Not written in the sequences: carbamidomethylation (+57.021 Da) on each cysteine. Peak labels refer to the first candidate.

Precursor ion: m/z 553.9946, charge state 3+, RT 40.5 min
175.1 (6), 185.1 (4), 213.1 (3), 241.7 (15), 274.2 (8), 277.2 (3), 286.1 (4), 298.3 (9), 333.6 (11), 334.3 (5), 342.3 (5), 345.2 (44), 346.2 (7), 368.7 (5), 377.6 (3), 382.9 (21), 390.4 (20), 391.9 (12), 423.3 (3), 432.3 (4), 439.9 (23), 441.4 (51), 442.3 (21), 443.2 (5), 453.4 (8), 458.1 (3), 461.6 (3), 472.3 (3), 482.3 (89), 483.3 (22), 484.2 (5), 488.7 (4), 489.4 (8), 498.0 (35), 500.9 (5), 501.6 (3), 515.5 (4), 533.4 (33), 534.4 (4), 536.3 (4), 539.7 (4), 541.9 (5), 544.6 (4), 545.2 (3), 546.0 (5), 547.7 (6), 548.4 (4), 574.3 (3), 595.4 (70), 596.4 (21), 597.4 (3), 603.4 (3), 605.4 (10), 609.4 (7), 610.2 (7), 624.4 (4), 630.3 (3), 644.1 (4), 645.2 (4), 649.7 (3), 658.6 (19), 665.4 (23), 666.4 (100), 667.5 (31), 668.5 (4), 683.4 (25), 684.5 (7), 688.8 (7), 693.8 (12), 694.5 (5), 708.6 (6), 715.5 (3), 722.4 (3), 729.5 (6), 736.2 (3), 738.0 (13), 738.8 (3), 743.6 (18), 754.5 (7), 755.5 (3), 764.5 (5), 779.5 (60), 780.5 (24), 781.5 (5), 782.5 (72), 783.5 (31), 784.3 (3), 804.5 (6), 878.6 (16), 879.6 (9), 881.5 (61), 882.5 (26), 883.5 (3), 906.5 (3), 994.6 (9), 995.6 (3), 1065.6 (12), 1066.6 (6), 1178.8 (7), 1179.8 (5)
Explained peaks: 175.1 -> y1 +R | 274.2 -> y2 +V | 345.2 -> y3 +A | 482.3 -> y4 +H | 241.7 -> y4²⁺ | 595.4 -> y5 +L | 298.3 -> y5²⁺ | 666.4 -> y6 +A | 779.5 -> y7 +L | 390.4 -> y7²⁺ | 878.6 -> y8 +V | 439.9 -> y8²⁺ | 683.4 -> b7 | 782.5 -> b8 +V | 391.9 -> b8²⁺ | 881.5 -> b9 +V | 441.4 -> b9²⁺ | 994.6 -> b10 +L | 498.0 -> b10²⁺ | 1065.6 -> b11 +A | 1178.8 -> b12 +L | 658.6 -> b13²⁺ +H | 693.8 -> b14²⁺ +A | 764.5 -> b8-H2O | 382.9 -> b8-H2O²⁺ | 665.4 -> b7-H2O or y13-H2O²⁺ | 743.6 -> b15²⁺ or y15-H2O²⁺ | 483.3 -> y4 isotope | 667.5 -> y6 isotope | 684.5 -> b7 isotope | 780.5 -> y7 isotope | 783.5 -> b8 isotope | 879.6 -> y8 isotope | 882.5 -> b9 isotope | 995.6 -> b10 isotope | 1066.6 -> b11 isotope | 1179.8 -> b12 isotope
Assignment: RGVEPGSVVLALHAVR, probability 0.99
Chemical formula: C73H126N24O20 | Calculated mass: 1658.9580 Da | Cleavages seen: 9 of 15 | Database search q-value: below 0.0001 | Protein match: Membrane protein (L860_00315, A0A9X5R4F9) | Protein's organism: Cutibacterium granulosum

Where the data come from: The sample analysed here came from Cutibacterium granulosum DSM 20700. The proteins underwent trypsin digestion. The spectra come from Orbitrap Fusion Lumos, and fragmentation was by CID. Low-resolution MS/MS; allow 0.5 m/z on fragment masses.